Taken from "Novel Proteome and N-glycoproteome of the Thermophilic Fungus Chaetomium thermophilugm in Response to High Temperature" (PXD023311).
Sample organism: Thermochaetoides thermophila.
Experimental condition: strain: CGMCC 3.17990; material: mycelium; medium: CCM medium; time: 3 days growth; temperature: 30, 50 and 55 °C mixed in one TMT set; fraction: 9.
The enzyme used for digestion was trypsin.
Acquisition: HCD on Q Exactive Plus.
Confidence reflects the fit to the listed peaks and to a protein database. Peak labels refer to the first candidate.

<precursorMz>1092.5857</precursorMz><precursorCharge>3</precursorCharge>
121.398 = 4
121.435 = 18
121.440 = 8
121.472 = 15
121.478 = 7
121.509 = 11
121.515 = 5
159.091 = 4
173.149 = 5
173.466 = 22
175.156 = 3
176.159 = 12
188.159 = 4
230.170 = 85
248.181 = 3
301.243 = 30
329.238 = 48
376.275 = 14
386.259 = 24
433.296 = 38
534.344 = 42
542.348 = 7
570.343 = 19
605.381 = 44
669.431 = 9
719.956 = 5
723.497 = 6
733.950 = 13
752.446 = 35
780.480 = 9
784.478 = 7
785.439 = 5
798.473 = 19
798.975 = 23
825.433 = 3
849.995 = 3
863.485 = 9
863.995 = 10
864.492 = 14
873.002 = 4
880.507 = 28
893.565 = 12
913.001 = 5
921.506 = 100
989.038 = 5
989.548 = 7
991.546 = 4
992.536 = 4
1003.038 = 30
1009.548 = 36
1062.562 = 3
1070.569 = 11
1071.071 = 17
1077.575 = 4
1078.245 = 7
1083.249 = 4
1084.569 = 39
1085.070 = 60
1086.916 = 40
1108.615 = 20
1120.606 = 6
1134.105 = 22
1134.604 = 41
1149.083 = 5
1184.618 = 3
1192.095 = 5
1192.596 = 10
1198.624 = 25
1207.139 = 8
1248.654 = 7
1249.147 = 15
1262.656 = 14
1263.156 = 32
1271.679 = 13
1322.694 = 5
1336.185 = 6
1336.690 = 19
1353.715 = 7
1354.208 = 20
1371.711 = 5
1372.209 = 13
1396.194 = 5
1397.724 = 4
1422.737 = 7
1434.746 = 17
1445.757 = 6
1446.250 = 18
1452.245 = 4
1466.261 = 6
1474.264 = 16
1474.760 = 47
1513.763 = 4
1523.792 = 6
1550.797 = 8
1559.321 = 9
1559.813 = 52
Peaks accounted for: 376.28 (y1) | 433.30 (y2) | 534.34 (y3) | 605.38 (y4) | 752.45 (y5) | 880.51 (y6) | 1009.55 (y7) | 1108.62 (y8) | 1271.68 (y9) | 1434.75 (y10) | 1192.10 (y16²⁺) | 1353.72 (y19²⁺) | 1445.76 (y21²⁺) | 1474.26 (y22²⁺) | 329.24 (b1) | 386.26 (b2) | 570.34 (b4) | 780.48 (b6) | 893.57 (b7) | 669.43 (b9²⁺) | 733.95 (b10²⁺) | 798.47 (b11²⁺) | 864.00 (b12²⁺) | 921.51 (b13²⁺) | 1003.04 (b14²⁺) | 1084.57 (b15²⁺) | 1134.11 (b16²⁺) | 1198.62 (b17²⁺) | 1262.66 (b18²⁺) | 1336.19 (b19²⁺) | 1371.71 (b20²⁺) | 863.49 (y6-NH3) | 991.55 (y7-H2O) | 913.00 (b13-NH3²⁺) | 301.24 (a1) | 542.35 (a4) | 1086.92 (prec-NH3³⁺) | 230.17 (intact tag) | 798.98 (b11²⁺ M+1) | 864.49 (b12²⁺ M+1) | 1085.07 (b15²⁺ M+1) | 1134.60 (b16²⁺ M+1) | 1192.60 (y16²⁺ M+1) | 1263.16 (b18²⁺ M+1) | 1336.69 (b19²⁺ M+1) | 1354.21 (y19²⁺ M+1) | 1372.21 (b20²⁺ M+1) | 1446.25 (y21²⁺ M+1) | 1474.76 (y22²⁺ M+1)
Match: [TMT6plex]-VGPSPLLSK[TMT6plex]EEMDYYVEQFATGK[TMT6plex]
P(correct): 99%
PTMs: a TMT 6/10/11-plex tag on the N-terminus, a TMT 6/10/11-plex tag on K9 and a TMT 6/10/11-plex tag on K23
Formula: C141[13C]12H238N29[15N]3O44S
Monoisotopic mass: 3274.7404 Da
Bond coverage: 19 of 22
Source protein: AB hydrolase-1 domain-containing protein (CTHT_0024670, G0S5L4)
Taxon: Chaetomium thermophilum